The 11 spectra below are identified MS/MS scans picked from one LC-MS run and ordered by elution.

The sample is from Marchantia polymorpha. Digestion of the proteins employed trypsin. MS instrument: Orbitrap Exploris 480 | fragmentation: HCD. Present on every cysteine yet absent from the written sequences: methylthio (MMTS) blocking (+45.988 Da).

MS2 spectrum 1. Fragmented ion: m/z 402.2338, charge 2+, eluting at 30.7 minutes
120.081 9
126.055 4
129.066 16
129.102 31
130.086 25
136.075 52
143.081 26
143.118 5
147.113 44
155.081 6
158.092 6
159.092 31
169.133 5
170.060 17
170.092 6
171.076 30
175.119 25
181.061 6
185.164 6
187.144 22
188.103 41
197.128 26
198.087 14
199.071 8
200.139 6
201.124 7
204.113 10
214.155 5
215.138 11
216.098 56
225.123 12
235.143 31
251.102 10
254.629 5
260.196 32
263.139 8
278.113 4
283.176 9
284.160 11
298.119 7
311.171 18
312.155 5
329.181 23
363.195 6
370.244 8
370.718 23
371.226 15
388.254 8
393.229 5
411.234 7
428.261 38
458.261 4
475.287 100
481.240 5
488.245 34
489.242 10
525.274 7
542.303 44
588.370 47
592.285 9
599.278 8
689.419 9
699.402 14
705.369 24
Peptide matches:
#1 NTLSQIK | 90%
#2 NTISQIK | 10%
Mods: none
Elemental formula: C34H62N10O12
Bond coverage: 6 of 6
Residues the ladder does not order: none
Identified fragments (best match): 147.113 y1, 260.196 y2, 388.254 y3, 475.287 y4, 588.370 y5, 689.419 y6, 216.098 b2, 329.181 b3, 129.102 y1-H2O, 130.086 y1-NH3, 370.244 y3-H2O, 371.226 y3-NH3, 458.261 y4-NH3, 198.087 b2-H2O, 199.071 b2-NH3, 311.171 b3-H2O, 312.155 b3-NH3, 188.103 a2, 393.229 prec-H2O^2+

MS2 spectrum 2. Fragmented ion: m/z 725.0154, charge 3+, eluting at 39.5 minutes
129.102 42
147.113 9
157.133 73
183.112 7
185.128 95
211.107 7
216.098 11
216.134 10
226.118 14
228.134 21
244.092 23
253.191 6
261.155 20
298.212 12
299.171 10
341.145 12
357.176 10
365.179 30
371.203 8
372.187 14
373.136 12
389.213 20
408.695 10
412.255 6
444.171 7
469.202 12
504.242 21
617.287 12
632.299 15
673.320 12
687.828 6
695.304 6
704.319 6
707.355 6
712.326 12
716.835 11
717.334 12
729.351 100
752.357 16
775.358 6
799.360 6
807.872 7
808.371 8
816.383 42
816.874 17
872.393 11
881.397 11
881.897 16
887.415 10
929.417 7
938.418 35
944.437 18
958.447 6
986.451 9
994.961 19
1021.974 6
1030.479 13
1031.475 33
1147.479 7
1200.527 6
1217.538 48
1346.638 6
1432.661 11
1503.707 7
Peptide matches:
#1 LALNEEASKGESGASPQDQNK | 99%
Mods: none
Elemental formula: C88H145N27O37
Bond coverage: 19 of 20
Residues the ladder does not order: G10-E11
Identified fragments: 147.113 y1, 261.155 y2, 389.213 y3, 504.242 y4, 632.299 y5, 729.351 y6, 365.179 y6^2+, 816.383 y7, 408.695 y7^2+, 887.415 y8, 944.437 y9, 1031.475 y10, 1217.538 y12, 673.320 y13^2+, 1432.661 y14, 716.835 y14^2+, 1503.707 y15, 752.357 y15^2+, 816.874 y16^2+, 881.397 y17^2+, 938.418 y18^2+, 994.961 y19^2+, 1030.479 y20^2+, 185.128 b2, 298.212 b3, 412.255 b4, 129.102 y1-H2O, 371.203 y3-H2O, 372.187 y3-NH3, 712.326 y6-NH3, 799.360 y7-NH3, 807.872 y16-H2O^2+, 872.393 y17-H2O^2+, 929.417 y18-H2O^2+, 986.451 y19-NH3^2+, 1021.974 y20-NH3^2+, 157.133 a2, 216.098 int. SGA, 216.134 int. SK, 226.118 int. PQ, 228.134 int. LN, 244.092 int. NE, 299.171 int. ALN, 341.145 int. PQD, 357.176 int. LNE, 373.136 int. NEE, 444.171 int. NEEA, 469.202 int. PQDQ, 717.334 y14^2+ M+1, 808.371 y16-H2O^2+ M+1, 881.897 y17^2+ M+1

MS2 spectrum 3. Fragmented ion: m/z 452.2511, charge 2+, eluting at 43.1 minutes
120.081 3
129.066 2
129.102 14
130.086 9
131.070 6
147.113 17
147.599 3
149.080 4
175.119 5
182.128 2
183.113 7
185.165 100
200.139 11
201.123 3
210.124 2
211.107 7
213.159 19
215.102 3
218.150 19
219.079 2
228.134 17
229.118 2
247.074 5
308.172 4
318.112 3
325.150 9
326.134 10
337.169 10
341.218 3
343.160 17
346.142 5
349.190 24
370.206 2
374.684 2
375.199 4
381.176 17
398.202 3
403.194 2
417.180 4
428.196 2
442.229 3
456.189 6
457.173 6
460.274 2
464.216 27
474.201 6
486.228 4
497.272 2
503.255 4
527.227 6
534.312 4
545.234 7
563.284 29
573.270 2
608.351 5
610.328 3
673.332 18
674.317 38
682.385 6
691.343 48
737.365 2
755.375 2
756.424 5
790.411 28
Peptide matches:
#1 IVQVDMAK | 99%
Mods: none
Elemental formula: C39H70N10O12S
Bond coverage: 7 of 7
Residues the ladder does not order: none
Identified fragments: 147.113 y1, 218.150 y2, 349.190 y3, 464.216 y4, 563.284 y5, 691.343 y6, 790.411 y7, 213.159 b2, 341.218 b3, 129.102 y1-H2O, 130.086 y1-NH3, 200.139 y2-H2O, 201.123 y2-NH3, 673.332 y6-H2O, 674.317 y6-NH3, 337.169 y6-H2O^2+, 185.165 a2, 215.102 int. VD, 219.079 int. DM-CO, 228.134 int. VQ, 247.074 int. DM, 318.112 int. DMA, 343.160 int. QVD, 346.142 int. VDM, 417.180 int. VDMA, 442.229 int. VQVD, 474.201 int. QVDM

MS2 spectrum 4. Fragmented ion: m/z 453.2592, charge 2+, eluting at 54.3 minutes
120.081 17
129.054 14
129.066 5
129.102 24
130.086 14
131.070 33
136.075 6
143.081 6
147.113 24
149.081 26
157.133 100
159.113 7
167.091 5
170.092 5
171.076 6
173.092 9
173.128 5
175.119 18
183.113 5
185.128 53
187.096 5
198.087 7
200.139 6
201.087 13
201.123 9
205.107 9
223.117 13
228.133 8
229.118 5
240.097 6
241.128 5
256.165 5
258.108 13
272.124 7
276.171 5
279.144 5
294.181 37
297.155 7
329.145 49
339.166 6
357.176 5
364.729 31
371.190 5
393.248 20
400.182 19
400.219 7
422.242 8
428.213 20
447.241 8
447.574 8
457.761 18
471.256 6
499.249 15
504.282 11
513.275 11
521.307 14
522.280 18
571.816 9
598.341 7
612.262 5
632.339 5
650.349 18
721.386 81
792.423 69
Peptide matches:
#1 LAAEQVFK | 99%
Mods: none
Elemental formula: C42H68N10O12
Bond coverage: 7 of 7
Residues the ladder does not order: none
Identified fragments: 147.113 y1, 294.181 y2, 393.248 y3, 521.307 y4, 650.349 y5, 721.386 y6, 792.423 y7, 185.128 b2, 256.165 b3, 129.102 y1-H2O, 130.086 y1-NH3, 276.171 y2-H2O, 504.282 y4-NH3, 632.339 y5-H2O, 157.133 a2, 143.081 int. AA, 173.092 int. AE-CO, 200.139 int. QV-CO, 201.087 int. AE, 228.133 int. QV, 240.097 int. EQ-H2O, 258.108 int. EQ, 272.124 int. AAE, 329.145 int. AEQ, 339.166 int. EQV-H2O, 357.176 int. EQV, 400.182 int. AAEQ, 428.213 int. AEQV, 120.081 imm(F)

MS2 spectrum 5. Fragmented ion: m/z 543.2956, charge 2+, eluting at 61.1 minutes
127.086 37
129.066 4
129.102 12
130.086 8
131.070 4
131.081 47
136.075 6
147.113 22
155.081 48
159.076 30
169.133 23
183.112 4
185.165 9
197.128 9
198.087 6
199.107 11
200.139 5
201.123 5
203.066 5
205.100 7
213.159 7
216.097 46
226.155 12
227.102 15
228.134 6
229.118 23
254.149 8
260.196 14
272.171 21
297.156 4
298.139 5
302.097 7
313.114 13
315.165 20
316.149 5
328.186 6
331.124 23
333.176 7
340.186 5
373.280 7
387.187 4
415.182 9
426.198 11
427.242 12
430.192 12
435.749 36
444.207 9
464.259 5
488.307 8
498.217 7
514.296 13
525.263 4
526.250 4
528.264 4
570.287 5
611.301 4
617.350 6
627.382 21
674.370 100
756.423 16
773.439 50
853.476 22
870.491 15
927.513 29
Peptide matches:
#1 SAGPVGEDILK | 99%
Mods: none
Elemental formula: C47H80N12O17
Bond coverage: 9 of 10
Residues the ladder does not order: S1-A2
Identified fragments: 147.113 y1, 260.196 y2, 373.280 y3, 488.307 y4, 617.350 y5, 674.370 y6, 773.439 y7, 870.491 y8, 435.749 y8^2+, 927.513 y9, 464.259 y9^2+, 159.076 b2, 216.097 b3, 129.102 y1-H2O, 130.086 y1-NH3, 198.087 b3-H2O, 131.081 a2, 127.086 int. GP-CO, 129.066 int. AG, 155.081 int. GP, 169.133 int. PV-CO, 197.128 int. PV, 201.123 int. DI-CO, 229.118 int. DI, 254.149 int. GPV, 302.097 int. GED, 415.182 int. GEDI, 498.217 int. PVGED, 611.301 int. PVGEDI

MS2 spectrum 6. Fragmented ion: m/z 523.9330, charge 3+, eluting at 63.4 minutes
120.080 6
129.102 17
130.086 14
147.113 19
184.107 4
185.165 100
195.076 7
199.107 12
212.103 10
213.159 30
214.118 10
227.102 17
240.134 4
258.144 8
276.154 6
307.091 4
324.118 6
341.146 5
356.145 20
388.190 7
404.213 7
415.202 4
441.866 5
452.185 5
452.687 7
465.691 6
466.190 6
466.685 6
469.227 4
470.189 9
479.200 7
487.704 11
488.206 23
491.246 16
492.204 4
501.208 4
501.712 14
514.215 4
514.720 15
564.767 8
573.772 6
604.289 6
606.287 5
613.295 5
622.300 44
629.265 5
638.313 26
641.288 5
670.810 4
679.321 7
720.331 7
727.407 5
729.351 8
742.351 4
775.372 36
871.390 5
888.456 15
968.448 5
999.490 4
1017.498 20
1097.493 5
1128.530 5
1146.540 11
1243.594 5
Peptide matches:
#1 LVNPEEIHFSGAEK | 99%
Mods: none
Elemental formula: C70H108N18O23
Bond coverage: 11 of 13
Residues the ladder does not order: L1-V2, G11-A12
Identified fragments: 147.113 y1, 276.154 y2, 404.213 y4, 491.246 y5, 638.313 y6, 775.372 y7, 388.190 y7^2+, 888.456 y8, 1017.498 y9, 1146.540 y10, 573.772 y10^2+, 1243.594 y11, 622.300 y11^2+, 415.202 y11^3+, 679.321 y12^2+, 213.159 b2, 129.102 y1-H2O, 130.086 y1-NH3, 258.144 y2-H2O, 999.490 y9-H2O, 1128.530 y10-H2O, 564.767 y10-H2O^2+, 613.295 y11-H2O^2+, 670.810 y12-NH3^2+, 185.165 a2, 184.107 int. NP-CO, 199.107 int. PE-CO, 212.103 int. NP, 214.118 int. VN, 227.102 int. PE, 341.146 int. NPE, 356.145 int. PEE, 469.227 int. PEEI, 470.189 int. NPEE, 606.287 int. PEEIH, 120.080 imm(F)

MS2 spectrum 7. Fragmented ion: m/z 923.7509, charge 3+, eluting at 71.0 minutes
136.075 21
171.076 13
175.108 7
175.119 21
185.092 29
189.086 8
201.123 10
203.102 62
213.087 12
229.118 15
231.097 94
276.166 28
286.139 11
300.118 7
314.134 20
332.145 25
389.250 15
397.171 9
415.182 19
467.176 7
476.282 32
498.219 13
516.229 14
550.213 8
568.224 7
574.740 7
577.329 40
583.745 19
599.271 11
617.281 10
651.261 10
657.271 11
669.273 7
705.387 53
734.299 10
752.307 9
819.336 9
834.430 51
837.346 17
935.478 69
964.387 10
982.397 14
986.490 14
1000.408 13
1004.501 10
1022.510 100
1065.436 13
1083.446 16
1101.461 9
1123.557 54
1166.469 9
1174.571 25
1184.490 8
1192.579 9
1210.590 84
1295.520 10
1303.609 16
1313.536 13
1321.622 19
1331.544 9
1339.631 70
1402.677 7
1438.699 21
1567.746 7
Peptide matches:
#1 TETTTTSDYTTEVESTSTEQTSLTR | 99%
Mods: none
Elemental formula: C111H181N29O53
Bond coverage: 19 of 24
Residues the ladder does not order: T1-E2, T4-D8
Identified fragments: 175.119 y1, 276.166 y2, 389.250 y3, 476.282 y4, 577.329 y5, 705.387 y6, 834.430 y7, 935.478 y8, 1022.510 y9, 1123.557 y10, 1210.590 y11, 1339.631 y12, 1438.699 y13, 1567.746 y14, 231.097 b2, 332.145 b3, 837.346 b8, 1000.408 b9, 1101.461 b10, 1331.544 b12, 1004.501 y9-H2O, 1192.579 y11-H2O, 1321.622 y12-H2O, 213.087 b2-H2O, 314.134 b3-H2O, 415.182 b4-H2O, 516.229 b5-H2O, 617.281 b6-H2O, 819.336 b8-H2O, 982.397 b9-H2O, 1083.446 b10-H2O, 1184.490 b11-H2O, 1313.536 b12-H2O, 203.102 a2, 171.076 int. TS-H2O, 189.086 int. TS, 201.123 int. SL, 229.118 int. EV, 467.176 int. TSDY, 136.075 imm(Y)

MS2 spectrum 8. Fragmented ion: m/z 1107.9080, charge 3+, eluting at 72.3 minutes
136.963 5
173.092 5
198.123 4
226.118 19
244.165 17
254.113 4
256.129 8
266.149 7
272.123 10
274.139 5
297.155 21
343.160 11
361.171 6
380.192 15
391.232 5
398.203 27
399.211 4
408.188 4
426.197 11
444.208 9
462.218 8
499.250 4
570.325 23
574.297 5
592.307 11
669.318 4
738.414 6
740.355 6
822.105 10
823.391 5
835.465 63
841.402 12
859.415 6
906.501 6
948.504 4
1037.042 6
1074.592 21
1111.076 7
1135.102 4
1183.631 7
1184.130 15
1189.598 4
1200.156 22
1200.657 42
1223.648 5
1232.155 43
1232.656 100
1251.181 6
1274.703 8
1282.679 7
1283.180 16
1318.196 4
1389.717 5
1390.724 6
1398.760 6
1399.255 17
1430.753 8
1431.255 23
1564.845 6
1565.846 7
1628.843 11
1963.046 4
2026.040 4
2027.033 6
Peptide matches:
#1 STTATPQATPPPVPSRPM(+15.99)VDSLPAAPPAPASAPK | 90%
Mods: oxidation on M18
Elemental formula: C146H237N39O47S
Bond coverage: 15 of 33
Residues the ladder does not order: S1-A4, P6-Q7, P12-V13, P14-D20, S21-L22, P23-A24, P27-A28, P29-A32, P33-K34
Identified fragments: 244.165 y2, 570.325 y6, 738.414 y8, 835.465 y9, 906.501 y10, 1074.592 y12, 1274.703 y14, 1037.042 y21^2+, 1135.102 y23^2+, 1183.631 y24^2+, 1232.155 y25^2+, 1282.679 y26^2+, 1318.196 y27^2+, 1430.753 y29^2+, 361.171 b4, 462.218 b5, 859.415 b9, 1200.156 y25-CH4SO^2+, 1223.648 y25-NH3^2+, 1398.760 y29-CH4SO^2+, 272.123 b3-H2O, 343.160 b4-H2O, 444.208 b5-H2O, 669.318 b7-H2O, 740.355 b8-H2O, 841.402 b9-H2O, 256.129 int. PAS, 266.149 int. APP, 274.139 int. TTA, 297.155 int. PQA, 391.232 int. PPPV, 398.203 int. ATPQ, 592.307 int. PQATPP, 1184.130 y24^2+ M+1, 1200.657 y25-CH4SO^2+ M+1, 1232.656 y25^2+ M+1, 1283.180 y26^2+ M+1, 1399.255 y29-CH4SO^2+ M+1, 1431.255 y29^2+ M+1

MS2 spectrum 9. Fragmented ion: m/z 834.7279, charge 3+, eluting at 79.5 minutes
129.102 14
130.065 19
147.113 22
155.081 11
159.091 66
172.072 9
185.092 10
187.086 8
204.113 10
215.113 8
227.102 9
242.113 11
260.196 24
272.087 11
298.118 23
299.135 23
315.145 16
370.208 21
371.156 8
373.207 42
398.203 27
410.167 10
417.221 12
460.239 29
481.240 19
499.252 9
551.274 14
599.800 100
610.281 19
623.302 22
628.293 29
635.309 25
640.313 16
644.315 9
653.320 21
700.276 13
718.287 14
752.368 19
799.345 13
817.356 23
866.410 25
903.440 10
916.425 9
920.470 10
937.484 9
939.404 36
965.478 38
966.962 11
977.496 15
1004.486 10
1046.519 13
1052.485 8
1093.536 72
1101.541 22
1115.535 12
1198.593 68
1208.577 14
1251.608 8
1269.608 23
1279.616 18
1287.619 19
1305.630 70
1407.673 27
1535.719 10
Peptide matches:
#1 SAEEETAVVSDSVPPTAEAAEGDIK | 90%
Mods: none
Elemental formula: C104H168N26O45
Bond coverage: 9 of 24
Residues the ladder does not order: S1-A7, S10-V13, A17-D23
Identified fragments: 147.113 y1, 260.196 y2, 903.440 y9, 1004.486 y10, 1101.541 y11, 551.274 y11^2+, 1198.593 y12, 599.800 y12^2+, 718.287 b7, 817.356 b8, 916.425 b9, 129.102 y1-H2O, 700.276 b7-H2O, 799.345 b8-H2O

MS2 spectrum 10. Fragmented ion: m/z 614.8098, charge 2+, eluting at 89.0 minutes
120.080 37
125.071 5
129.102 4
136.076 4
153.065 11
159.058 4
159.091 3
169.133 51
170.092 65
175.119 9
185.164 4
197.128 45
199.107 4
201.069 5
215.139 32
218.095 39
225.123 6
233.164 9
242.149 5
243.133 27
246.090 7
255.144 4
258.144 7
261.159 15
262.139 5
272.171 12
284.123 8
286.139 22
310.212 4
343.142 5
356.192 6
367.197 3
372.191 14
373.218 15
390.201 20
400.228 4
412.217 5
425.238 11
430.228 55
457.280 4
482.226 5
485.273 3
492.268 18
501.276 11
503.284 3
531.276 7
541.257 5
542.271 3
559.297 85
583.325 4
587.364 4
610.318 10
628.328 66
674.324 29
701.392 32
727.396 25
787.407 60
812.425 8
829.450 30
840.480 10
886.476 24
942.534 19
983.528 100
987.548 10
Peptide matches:
#1 NMPVIDWPTR | 98%
Mods: none
Elemental formula: C55H85N15O15S
Bond coverage: 7 of 9
Residues the ladder does not order: N1-M2, P8-T9
Identified fragments: 175.119 y1, 373.218 y3, 559.297 y4, 674.324 y5, 787.407 y6, 886.476 y7, 983.528 y8, 492.268 y8^2+, 246.090 b2, 343.142 b3, 356.192 y3-NH3, 542.271 y4-NH3, 218.095 a2, 310.212 int. PVI, 425.238 int. PVID, 159.091 imm(W)
Probably co-isolated: ELFLVPTPADK [z=2] - 243.133 b2, 262.139 y2, 390.201 b3, 430.228 y4, 503.284 b4, 531.276 y5, 628.328 y6, 727.396 y7, 840.480 y8, 987.548 y9

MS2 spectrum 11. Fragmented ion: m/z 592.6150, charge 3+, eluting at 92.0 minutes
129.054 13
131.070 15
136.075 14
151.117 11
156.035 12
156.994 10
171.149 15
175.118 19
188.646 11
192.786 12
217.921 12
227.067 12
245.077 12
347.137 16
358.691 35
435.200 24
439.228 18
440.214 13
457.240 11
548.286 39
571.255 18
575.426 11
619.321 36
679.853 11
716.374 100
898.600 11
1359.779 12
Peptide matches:
#1 QLSQMLDEDPALMER | 90%
Mods: none
Elemental formula: C73H122N20O27S2
Bond coverage: 6 of 14
Residues the ladder does not order: Q1-Q4, M5-D9, M13-E14
Identified fragments: 175.118 y1, 435.200 y3, 548.286 y4, 619.321 y5, 716.374 y6, 358.691 y6^2+, 457.240 b4, 439.228 b4-H2O, 440.214 b4-NH3, 571.255 b5-NH3, 227.067 int. DE-H2O, 245.077 int. DE, 347.137 int. SQM